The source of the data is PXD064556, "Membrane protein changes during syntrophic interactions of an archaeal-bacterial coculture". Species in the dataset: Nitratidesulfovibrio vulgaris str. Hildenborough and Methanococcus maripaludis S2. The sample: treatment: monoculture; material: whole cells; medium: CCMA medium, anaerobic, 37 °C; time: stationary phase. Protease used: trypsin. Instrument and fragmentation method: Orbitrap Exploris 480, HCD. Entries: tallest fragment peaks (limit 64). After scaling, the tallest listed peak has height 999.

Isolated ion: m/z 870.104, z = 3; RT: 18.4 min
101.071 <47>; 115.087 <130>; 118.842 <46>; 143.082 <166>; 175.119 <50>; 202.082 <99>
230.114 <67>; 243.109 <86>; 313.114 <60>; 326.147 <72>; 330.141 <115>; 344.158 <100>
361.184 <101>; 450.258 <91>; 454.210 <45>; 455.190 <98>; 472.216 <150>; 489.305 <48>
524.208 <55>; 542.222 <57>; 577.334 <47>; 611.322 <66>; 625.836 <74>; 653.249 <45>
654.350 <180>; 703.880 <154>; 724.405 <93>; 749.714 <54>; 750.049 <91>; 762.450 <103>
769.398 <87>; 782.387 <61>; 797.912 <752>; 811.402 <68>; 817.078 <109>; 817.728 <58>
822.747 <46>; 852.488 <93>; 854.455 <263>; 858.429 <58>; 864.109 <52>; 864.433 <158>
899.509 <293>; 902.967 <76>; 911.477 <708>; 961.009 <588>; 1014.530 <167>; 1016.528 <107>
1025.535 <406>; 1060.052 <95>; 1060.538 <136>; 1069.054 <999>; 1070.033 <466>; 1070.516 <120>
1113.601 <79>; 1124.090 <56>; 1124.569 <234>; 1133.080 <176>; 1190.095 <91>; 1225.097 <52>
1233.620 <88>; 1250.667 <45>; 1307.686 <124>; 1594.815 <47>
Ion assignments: 175.119 = y(1) | 577.334 = y(5) | 762.450 = y(7) | 899.509 = y(8) | 450.258 = y(8)++ | 1014.530 = y(9) | 1113.601 = y(10) | 1250.667 = y(11) | 625.836 = y(11)++ | 1307.686 = y(12) | 654.350 = y(12)++ | 703.880 = y(13)++ | 769.398 = y(14)++ | 1594.815 = y(15) | 797.912 = y(15)++ | 854.455 = y(16)++ | 911.477 = y(17)++ | 961.009 = y(18)++ | 1025.535 = y(19)++ | 1069.054 = y(20)++ | 1133.080 = y(21)++ | 1190.095 = y(22)++ | 1233.620 = y(23)++ | 822.747 = y(23)+++ | 143.082 = b(2) | 230.114 = b(3) | 344.158 = b(4) | 472.216 = b(5) | 902.967 = y(17)-NH3++ | 1016.528 = y(19)-H2O++ | 1060.052 = y(20)-H2O++ | 1060.538 = y(20)-NH3++ | 1124.569 = y(21)-NH3++ | 1225.097 = y(23)-NH3++ | 326.147 = b(4)-H2O | 454.210 = b(5)-H2O | 455.190 = b(5)-NH3 | 542.222 = b(6)-NH3 | 115.087 = a(2) | 864.109 = p-H2O+++ | 864.433 = p-NH3+++ | 202.082 = internal SN | 243.109 = internal NQ | 330.141 = internal SNQ | 101.071 = Imm-Q
Potential peptides:
* AASNQSEVNIGMVGHVDHGKTSLTR: 99%
Mods: none; Chemical formula: C107H178N36O38S; Explained intensity: 82%; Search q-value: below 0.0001; Species: Methanococcus maripaludis; Observed mass: 2607.290 Da; Order taken from the database: G19-K20, T21-T24